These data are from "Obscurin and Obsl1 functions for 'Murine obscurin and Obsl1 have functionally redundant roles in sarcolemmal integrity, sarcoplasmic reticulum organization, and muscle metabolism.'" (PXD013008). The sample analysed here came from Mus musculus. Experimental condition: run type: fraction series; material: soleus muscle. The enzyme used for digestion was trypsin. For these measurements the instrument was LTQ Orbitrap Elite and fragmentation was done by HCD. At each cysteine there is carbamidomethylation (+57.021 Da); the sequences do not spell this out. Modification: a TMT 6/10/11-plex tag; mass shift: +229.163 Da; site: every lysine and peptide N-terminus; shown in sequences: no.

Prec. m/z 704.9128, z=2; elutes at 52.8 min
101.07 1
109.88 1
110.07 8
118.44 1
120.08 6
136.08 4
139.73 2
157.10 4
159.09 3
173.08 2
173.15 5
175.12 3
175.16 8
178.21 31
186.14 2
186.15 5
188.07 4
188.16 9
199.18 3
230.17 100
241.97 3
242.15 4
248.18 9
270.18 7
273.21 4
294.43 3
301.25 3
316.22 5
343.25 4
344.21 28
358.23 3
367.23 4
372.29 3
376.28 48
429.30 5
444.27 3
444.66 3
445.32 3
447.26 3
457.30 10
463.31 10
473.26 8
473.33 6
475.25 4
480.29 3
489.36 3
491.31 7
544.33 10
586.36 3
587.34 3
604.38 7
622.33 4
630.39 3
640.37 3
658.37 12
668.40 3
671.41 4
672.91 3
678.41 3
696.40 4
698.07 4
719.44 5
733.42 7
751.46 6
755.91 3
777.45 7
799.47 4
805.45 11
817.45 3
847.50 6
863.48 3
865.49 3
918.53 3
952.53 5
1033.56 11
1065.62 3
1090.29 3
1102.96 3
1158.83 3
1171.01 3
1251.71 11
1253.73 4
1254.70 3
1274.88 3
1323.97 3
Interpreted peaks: 120.08 [imm F] | 230.17 [intact tag] | 316.22 [a1] | 344.21 [b1] | 367.23 [y4-H2O 2+] | 376.28 [y1] | 429.30 [a2] | 457.30 [b2] | 491.31 [y2] | 544.33 [b3] | 604.38 [y3] | 640.37 [b4-H2O] | 658.37 [b4] | 696.40 [precursor-NH3 2+] | 751.46 [y4] | 805.45 [b5] | 847.50 [y5-H2O] | 865.49 [y5] | 918.53 [b6] | 952.53 [y6] | 1033.56 [b7] | 1065.62 [y7]
Proposed peptide: NLSNFLDK
Reliability: secure
Mods: only the fixed ones
Monoisotopic mass: 1407.8128 Da
Precursor error: -1.2 ppm
Specificity: one end was not made by the enzyme